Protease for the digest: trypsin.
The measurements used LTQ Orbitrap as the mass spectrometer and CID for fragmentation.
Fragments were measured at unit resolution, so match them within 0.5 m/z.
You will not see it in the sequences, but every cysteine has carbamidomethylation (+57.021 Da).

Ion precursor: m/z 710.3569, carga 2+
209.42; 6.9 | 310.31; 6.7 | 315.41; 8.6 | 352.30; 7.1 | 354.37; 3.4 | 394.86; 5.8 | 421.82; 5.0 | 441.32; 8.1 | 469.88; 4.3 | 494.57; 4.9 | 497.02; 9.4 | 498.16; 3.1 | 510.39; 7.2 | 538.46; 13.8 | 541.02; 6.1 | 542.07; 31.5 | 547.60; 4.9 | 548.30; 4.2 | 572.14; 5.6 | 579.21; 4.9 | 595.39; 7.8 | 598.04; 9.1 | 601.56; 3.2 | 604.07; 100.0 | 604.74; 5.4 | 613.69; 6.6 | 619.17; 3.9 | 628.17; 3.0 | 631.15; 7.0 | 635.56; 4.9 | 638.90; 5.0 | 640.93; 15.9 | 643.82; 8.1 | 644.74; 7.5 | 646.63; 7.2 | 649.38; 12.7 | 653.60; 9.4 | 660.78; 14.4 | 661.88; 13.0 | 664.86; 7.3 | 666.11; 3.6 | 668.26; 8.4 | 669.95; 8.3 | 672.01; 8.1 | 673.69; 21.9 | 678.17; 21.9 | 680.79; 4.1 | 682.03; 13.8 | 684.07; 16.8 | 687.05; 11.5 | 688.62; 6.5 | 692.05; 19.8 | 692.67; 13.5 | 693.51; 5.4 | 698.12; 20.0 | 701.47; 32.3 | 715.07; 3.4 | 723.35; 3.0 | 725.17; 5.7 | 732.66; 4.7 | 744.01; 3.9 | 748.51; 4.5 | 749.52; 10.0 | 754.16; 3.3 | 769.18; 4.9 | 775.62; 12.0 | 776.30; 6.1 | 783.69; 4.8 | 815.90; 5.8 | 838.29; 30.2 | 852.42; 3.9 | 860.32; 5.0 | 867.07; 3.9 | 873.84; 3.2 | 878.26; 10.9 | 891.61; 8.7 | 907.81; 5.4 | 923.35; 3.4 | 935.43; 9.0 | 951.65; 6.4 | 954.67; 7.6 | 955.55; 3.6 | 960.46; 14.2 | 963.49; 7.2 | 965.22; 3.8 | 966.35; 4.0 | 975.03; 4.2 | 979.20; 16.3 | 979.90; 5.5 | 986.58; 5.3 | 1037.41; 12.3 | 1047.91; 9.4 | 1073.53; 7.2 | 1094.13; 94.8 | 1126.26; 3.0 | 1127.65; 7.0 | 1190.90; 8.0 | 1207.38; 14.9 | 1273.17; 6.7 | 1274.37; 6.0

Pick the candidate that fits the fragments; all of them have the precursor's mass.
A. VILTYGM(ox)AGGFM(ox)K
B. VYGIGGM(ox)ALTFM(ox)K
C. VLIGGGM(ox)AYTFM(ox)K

It's C: VLIGGGM(ox)AYTFM(ox)K. The matched b and y ions number 11 for A, 11 for B and 17 for C.

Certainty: 99%
Peak annotations: 497.02 b6, 498.16 b6 iso1, 542.07 y4, 604.07 y11(2+), 660.78 y12(2+), 701.47 precursor-H2O(2+), 776.30 y6, 860.32 b9-H2O, 878.26 b9, 923.35 y7, 979.20 b10, 1037.41 y9, 1094.13 y10, 1126.26 b11, 1207.38 y11